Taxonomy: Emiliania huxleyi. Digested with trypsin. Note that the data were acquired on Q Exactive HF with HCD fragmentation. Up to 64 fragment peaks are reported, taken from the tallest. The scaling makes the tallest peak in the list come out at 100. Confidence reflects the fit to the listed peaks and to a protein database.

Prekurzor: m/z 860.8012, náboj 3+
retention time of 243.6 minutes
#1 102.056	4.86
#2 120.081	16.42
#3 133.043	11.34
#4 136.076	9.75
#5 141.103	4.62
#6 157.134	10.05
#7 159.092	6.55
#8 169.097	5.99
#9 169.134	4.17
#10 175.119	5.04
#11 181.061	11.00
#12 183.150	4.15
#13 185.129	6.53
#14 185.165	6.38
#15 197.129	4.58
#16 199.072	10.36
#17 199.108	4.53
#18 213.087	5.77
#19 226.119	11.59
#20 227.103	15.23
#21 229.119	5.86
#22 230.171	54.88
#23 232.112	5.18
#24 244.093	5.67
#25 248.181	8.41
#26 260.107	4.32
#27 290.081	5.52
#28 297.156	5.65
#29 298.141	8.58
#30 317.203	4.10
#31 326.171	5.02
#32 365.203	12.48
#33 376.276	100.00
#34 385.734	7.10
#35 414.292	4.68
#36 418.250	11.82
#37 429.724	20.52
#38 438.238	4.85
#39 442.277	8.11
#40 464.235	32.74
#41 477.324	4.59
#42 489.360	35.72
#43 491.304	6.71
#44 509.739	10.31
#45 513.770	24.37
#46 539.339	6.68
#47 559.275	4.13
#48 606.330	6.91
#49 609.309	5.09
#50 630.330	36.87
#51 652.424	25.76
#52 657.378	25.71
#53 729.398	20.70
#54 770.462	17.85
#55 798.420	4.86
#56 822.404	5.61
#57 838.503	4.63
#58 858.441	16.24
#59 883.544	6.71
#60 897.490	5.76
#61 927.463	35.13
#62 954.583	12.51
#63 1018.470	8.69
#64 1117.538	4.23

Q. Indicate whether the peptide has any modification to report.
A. Yes, a TMT 6/10/11-plex tag on the N-terminus, carbamidomethylation on C7 and a TMT 6/10/11-plex tag on K18.

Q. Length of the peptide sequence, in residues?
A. The peptide is 18 residues long.

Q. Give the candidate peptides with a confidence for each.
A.
#1 (tmt)-STPDVEC(cam)VVALVDQWYLK(tmt): 99%

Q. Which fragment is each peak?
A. {"imm. E": 102.056, "imm. C(cam)": 133.043, "imm. Y": 136.076, "imm. W": 159.092, "intact tag": 230.171, "b_1": 317.203, "y_1": 376.276, "b_2": 418.250, "y_2": 489.360, "b_4": 630.330, "y_3": 652.424, "b_5": 729.398, "y_4": 838.503, "b_6": 858.441, "b_7": 1018.470, "b_8": 1117.538}

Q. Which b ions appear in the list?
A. b1, b2, b4, b5, b6, b7 and b8.

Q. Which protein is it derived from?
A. leucine--tRNA ligase (EHUX00137_LOCUS42595, A0A7S3X1V1), residues 643 to 660 (not unique: other genes encoding it, 5).

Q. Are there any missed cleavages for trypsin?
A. No missed cleavages.

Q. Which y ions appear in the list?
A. y1, y2, y3 and y4.